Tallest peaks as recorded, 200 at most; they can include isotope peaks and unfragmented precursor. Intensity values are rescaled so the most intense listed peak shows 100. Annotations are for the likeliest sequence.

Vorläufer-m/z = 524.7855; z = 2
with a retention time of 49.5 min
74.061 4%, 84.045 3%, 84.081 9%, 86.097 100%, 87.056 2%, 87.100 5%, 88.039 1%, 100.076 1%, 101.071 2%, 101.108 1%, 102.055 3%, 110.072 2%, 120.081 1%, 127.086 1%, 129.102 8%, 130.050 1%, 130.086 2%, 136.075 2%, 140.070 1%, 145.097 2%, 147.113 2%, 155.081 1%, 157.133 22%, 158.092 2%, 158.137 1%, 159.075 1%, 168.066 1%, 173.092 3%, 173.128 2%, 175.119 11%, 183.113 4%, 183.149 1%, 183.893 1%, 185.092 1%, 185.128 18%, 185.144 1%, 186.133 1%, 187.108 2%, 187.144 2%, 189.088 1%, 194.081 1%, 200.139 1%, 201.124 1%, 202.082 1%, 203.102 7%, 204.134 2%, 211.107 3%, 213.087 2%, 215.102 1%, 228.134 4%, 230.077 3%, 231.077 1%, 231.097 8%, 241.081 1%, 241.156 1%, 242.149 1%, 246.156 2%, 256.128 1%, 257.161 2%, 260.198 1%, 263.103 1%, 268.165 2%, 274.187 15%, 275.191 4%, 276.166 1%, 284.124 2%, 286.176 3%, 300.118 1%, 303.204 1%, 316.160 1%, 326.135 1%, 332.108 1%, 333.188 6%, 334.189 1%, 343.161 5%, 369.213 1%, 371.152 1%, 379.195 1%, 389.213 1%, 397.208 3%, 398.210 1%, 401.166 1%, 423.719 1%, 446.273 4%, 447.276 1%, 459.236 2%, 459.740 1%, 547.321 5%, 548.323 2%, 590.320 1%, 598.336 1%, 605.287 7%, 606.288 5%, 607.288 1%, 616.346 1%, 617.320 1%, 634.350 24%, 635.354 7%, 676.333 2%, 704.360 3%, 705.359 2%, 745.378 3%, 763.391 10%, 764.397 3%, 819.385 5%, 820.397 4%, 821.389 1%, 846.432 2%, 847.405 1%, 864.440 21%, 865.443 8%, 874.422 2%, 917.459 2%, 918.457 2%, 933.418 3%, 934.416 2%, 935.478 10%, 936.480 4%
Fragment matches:
* 86.10 = L/I immonium
* 634.35 = y6
* 157.13 = a2
* 864.44 = y8
* 185.13 = b2
* 175.12 = y1
* 763.39 = y7
* 935.48 = y9
* 865.44 = y8+i
* 231.10 = internal TE
* 203.10 = internal TE-CO
* 635.35 = y6+i
* 333.19 = y3
* 547.32 = y5
* 87.10 = L/I immonium+i
* 446.27 = y4
* 936.48 = y9+i
* 183.11 = internal LS-H2O
* 74.06 = T immonium
* 173.09 = internal AT
* 764.40 = y7+i
* 102.06 = E immonium
* 84.05 = E-H2O immonium
* 286.18 = b3
* 397.21 = b4-H2O
* 745.38 = y7-H2O
* 213.09 = internal TE-H2O
* 173.13 = internal LS-CO
* 459.24 = y9-H2O^2
* 268.17 = b3-H2O
* 158.09 = y1-NH3
* 246.16 = y2
* 846.43 = y8-H2O
* 145.10 = internal AT-CO
* 548.32 = y5+i
* 316.16 = y3-NH3
* 158.14 = a2+i
* 616.35 = y6-H2O
* 398.21 = b4-H2O+i
* 423.72 = y8-H2O^2
* 459.74 = y9-H2O^2+i
* 186.13 = b2+i
* 334.19 = y3+i
* 617.32 = y6-NH3
* 155.08 = internal AT-H2O
* 159.08 = internal SA
* 447.28 = y4+i
* 201.12 = internal LS
* 189.09 = internal ST
ID: IATESTLSAR (99%)
Calculated monoisotopic mass: 1047.5560 Da | Error: +0.4 ppm | Cleavages seen: 9 of 9 | Precursor neutral mass: 1047.556 Da | Order not fixed by the main ion series: none

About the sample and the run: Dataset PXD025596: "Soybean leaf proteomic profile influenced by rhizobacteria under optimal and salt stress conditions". The sample is from Glycine max. Proteins were cut into peptides with trypsin. MS/MS acquired on Q Exactive HF.